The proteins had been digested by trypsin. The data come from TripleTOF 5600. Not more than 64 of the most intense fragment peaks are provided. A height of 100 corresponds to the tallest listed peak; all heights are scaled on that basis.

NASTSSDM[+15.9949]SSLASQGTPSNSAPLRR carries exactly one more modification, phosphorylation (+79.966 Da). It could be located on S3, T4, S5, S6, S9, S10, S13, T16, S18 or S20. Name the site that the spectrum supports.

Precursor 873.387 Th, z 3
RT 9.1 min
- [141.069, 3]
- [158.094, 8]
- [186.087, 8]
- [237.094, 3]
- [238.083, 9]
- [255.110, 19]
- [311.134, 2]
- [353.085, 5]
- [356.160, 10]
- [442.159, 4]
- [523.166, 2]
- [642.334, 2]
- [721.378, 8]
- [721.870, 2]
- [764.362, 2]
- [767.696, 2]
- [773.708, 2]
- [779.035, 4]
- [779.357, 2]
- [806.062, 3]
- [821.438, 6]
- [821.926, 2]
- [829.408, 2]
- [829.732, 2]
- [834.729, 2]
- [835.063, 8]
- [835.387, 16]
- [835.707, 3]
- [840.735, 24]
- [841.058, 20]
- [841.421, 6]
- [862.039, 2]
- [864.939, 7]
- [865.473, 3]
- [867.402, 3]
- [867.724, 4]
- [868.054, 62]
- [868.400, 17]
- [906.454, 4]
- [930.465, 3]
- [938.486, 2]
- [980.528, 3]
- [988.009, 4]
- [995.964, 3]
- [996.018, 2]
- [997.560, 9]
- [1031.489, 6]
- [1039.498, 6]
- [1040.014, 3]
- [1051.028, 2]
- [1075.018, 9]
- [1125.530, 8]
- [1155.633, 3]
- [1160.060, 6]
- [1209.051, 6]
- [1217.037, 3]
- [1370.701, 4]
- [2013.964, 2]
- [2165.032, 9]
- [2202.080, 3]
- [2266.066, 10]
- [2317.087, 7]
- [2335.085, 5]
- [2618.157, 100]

Placement on S3 fits b(3) at 353.085 and y(22) at 2266.066; placement on T4 does not. Modification at S3 explains b(3) at 353.085, y(21) at 2165.032 and y(22) at 2266.066; modification at S5 does not. Ion(s) y(20)(2+) at 1039.498, y(21) at 2165.032 and y(22) at 2266.066: match for S3, no match for S6. It sits on S3: NAS[+79.9663]TSSDM[+15.9949]SSLASQGTPSNSAPLRR.

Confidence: probable, 95%
Ions assigned: {"2618.16": "parent", "840.74": "parent-98(3+)", "255.11": "b(3)-98", "2266.07": "y(22)", "356.16": "b(4)-98", "2165.03": "y(21)", "997.56": "y(9)", "158.09": "a(2)", "186.09": "b(2)", "721.38": "y(14)(2+)", "864.94": "y(17)(2+)", "1039.50": "y(20)(2+)", "821.44": "y(16)(2+)", "353.09": "b(3)", "2335.09": "y(23)-98", "867.72": "parent-17(3+)", "1370.70": "y(13)", "1155.63": "y(11)", "867.40": "parent-18(3+)", "2202.08": "y(22)-64", "1217.04": "y(23)(2+)", "980.53": "y(9)-17", "938.49": "y(18)(2+)", "642.33": "y(12)(2+)"}